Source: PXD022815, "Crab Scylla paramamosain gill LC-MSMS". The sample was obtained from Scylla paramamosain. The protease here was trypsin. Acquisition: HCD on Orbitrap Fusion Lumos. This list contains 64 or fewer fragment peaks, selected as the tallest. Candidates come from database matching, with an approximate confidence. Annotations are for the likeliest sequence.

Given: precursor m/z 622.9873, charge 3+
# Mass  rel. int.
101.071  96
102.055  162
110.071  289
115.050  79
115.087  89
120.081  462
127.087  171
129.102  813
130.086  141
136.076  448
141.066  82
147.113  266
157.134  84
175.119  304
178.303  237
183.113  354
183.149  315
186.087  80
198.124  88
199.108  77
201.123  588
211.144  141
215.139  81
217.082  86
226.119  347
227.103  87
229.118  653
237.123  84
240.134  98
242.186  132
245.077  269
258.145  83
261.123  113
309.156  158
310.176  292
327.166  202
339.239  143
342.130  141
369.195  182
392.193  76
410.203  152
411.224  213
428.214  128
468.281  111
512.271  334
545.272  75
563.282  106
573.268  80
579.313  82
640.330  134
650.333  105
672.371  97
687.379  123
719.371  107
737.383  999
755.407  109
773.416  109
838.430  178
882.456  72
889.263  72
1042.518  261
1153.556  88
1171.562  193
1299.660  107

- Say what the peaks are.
  147.113 y(1), 310.176 y(2), 411.224 y(3), 512.271 y(4), 640.330 y(5), 737.383 y(6), 369.195 y(6) 2+, 838.430 y(7), 1042.518 y(9), 1171.562 y(10), 1299.660 y(11), 650.333 y(11) 2+, 755.407 y(13) 2+, 229.118 b(2), 882.456 b(8), 129.102 y(1)-H2O, 130.086 y(1)-NH3, 719.371 y(6)-H2O, 1153.556 y(10)-H2O, 201.123 a(2), 183.149 int. PL-CO, 198.124 int. PQ-CO, 199.108 int. TP, 211.144 int. PL, 217.082 int. DE-CO, 226.119 int. PQ, 227.103 int. EP, 240.134 int. KE-H2O, 242.186 int. LK, 245.077 int. DE, 258.145 int. KE, 309.156 int. TPQ-H2O, 327.166 int. TPQ, 339.239 int. PLK, 342.130 int. DEP, 428.214 int. TPQT, 468.281 int. EPLK, 672.371 int. PLKEGF, 101.071 imm(Q), 102.055 imm(E), 120.081 imm(F), 136.076 imm(Y)

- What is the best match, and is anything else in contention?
  LDEPLKEGFTPQTTYK
Certainty: firm
Not ruled out: nothing close

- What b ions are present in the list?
  b2 and b8.

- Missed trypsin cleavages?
  1, namely after K6.

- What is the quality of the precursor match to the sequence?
  Calc. m/z 622.9876, error -0.5 ppm.